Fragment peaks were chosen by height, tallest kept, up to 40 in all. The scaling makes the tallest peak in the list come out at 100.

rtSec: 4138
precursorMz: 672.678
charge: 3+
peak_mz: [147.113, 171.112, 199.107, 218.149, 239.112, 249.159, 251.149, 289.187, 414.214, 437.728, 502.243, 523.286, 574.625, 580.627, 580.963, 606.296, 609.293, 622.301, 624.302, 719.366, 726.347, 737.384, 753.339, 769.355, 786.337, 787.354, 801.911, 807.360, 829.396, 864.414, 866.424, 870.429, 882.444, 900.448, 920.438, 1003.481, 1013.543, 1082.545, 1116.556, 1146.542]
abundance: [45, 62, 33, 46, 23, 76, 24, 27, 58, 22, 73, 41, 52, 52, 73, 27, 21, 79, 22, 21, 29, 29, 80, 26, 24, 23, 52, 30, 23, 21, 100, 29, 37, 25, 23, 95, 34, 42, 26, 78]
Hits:
- YIHTNASIIHIDDYAAAK, 99%
Formula: C91H138N24O28
Calculated mass: 2015.0112 Da
Explained intensity: 62%
Backbone bonds with an ion: 10 of 17
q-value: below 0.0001
Precursor neutral mass: 2015.012 Da
Ions assigned: 147.11 = y1; 218.15 = y2; 239.11 = internal HT; 249.16 = a2; 251.15 = internal IH; 289.19 = y3; 414.21 = b3; 502.24 = y9++; 523.29 = y5; 580.63 = y16+++; 580.96 = y16+++ isotope; 753.34 = y7; 769.36 = b7-H2O; 801.91 = y15++; 864.41 = b15++; 866.42 = y8; 870.43 = y16++; 882.44 = b8-H2O; 900.45 = b8; 1003.48 = y9; 1013.54 = b9; 1116.56 = y10

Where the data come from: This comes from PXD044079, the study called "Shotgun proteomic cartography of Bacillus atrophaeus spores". The sample was prepared from Bacillus atrophaeus ATCC 9372. The sample: strain: ATCC 9372; material: spores; extract: SDS-PAGE single band, trypsin digest. Proteins were digested with trypsin. Instrument for these spectra: Q Exactive HF.